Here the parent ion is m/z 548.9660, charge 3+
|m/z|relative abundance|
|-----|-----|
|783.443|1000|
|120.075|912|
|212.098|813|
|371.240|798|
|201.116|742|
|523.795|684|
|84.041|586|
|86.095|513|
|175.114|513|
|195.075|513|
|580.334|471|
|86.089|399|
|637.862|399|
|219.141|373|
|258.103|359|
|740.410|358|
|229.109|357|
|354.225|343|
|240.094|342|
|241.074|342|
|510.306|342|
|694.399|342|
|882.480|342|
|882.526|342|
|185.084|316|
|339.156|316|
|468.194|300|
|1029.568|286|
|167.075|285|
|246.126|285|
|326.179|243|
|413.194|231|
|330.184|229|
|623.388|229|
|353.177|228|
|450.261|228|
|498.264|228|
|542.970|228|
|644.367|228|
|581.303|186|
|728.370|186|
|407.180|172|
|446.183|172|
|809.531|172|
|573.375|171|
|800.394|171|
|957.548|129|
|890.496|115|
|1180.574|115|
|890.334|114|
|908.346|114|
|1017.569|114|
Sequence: QELDLFVC[+57.0215]LRPVR (high, 99%)
Modifications: carbamidomethylation on C8
Chemical formula: C73H121N21O20S
Monoisotopic mass: 1643.8817 Da
Error: -3.4 ppm
Share of listed intensity explained: 40%
Bond coverage: 6 of 12
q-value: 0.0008
Protein: Isocitrate dehydrogenase [NADP] (icd, P39126)
Position in protein: 111-123
Taxon: Bacillus subtilis
Order not shown by the fragments: Q1-E2, V7-R10, P11-R13
Labelled peaks:
- y6-17, 783.443
- y3, 371.240
- y8^2+, 523.795
- imm L/I, 86.095
- y9^2+, 580.334
- y10^2+, 637.862
- b2, 258.103
- b2-18, 240.094
- y4-17, 510.306
- y11^2+, 694.399
- y7-17, 882.480
- y8-17, 1029.568
- y5-17, 623.388
- b3-18, 353.177
- y7^2+, 450.261
- precursor-18^3+, 542.970
- b5-18, 581.303
- b6-18, 728.370

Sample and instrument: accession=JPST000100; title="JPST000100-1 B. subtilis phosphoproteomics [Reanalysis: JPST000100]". Origin (species): Bacillus subtilis. Sample conditions: extract: phosphopeptide enrichment. The enzyme used for digestion was trypsin. Acquisition was done on TripleTOF 5600.